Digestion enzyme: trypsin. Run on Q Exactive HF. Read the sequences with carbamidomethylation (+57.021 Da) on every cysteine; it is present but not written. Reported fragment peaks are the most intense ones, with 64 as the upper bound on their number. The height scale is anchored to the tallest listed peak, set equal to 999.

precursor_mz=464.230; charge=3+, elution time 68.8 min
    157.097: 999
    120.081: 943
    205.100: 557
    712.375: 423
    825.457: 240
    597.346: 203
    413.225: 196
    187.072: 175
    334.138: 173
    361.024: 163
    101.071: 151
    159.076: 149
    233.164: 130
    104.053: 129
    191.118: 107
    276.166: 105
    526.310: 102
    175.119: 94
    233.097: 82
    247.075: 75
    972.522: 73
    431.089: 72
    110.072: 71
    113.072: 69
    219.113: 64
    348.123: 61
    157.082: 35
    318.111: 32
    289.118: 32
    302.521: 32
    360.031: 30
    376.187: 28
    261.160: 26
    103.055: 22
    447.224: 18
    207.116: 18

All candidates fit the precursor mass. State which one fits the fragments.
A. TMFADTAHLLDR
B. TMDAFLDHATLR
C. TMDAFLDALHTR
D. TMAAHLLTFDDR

Chosen: C (TMDAFLDALHTR). Totals of matched b and y ions: 4 for A, 8 for B, 11 for C and 2 for D.

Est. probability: 99%
Peak identities: 104.05 Imm-M, 110.07 Imm-H, 120.08 Imm-F, 159.08 int(DA-28), 175.12 y(1), 187.07 int(DA), 191.12 int(AF-28), 205.10 a(2), 207.12 y(3)^2, 219.11 int(AF), 233.10 b(2), 233.16 int(FL-28), 247.08 int(MD), 261.16 int(FL), 276.17 y(2), 318.11 int(MDA), 334.14 int(DAF), 348.12 b(3), 376.19 int(FLD), 413.23 y(3), 447.22 int(DAFL), 526.31 y(4), 597.35 y(5), 712.38 y(6), 825.46 y(7), 972.52 y(8)